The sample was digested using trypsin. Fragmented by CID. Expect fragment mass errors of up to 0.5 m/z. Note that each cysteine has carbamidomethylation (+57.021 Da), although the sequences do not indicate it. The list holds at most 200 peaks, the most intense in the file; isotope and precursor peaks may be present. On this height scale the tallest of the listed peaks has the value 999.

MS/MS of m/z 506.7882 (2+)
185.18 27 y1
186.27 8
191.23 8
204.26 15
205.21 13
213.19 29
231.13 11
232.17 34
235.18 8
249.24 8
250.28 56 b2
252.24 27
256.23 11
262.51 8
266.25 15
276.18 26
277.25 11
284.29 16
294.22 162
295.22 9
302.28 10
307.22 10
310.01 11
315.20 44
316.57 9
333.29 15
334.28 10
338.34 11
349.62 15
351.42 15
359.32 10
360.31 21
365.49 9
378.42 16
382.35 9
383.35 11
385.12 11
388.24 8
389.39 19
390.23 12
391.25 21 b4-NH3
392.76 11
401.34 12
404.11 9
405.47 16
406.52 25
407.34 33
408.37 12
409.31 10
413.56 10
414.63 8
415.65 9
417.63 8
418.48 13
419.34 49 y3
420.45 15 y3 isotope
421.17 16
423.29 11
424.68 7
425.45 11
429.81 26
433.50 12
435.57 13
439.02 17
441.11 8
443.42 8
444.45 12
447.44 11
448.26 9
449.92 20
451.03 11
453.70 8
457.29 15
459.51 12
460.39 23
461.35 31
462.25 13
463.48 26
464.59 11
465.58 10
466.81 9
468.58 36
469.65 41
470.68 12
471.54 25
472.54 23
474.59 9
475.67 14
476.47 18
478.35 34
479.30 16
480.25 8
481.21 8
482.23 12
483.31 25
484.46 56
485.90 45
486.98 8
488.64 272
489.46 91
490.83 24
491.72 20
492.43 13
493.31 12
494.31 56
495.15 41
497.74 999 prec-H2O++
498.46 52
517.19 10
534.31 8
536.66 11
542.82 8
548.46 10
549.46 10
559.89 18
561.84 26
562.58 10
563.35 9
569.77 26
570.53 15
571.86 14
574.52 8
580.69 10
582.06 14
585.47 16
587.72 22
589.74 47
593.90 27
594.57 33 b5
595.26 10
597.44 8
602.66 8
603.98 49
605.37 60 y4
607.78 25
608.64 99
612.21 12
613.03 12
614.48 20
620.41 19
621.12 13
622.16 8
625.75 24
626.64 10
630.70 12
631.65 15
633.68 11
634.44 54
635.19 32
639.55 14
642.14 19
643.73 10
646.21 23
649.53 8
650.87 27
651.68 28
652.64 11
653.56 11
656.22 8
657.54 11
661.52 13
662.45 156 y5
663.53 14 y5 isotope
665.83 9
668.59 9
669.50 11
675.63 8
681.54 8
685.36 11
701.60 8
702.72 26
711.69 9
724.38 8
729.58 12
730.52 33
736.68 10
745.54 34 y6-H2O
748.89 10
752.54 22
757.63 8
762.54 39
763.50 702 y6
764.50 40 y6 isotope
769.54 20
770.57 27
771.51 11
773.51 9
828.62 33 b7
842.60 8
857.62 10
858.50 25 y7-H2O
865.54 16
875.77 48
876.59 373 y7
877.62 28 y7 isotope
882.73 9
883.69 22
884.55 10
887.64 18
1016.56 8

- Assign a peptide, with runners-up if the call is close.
  1) K[Label:13C(6)15N(2)]LTGWYAR[Label:13C(6)15N(4)] (confidence 0.98)

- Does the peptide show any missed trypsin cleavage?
  No missed cleavages.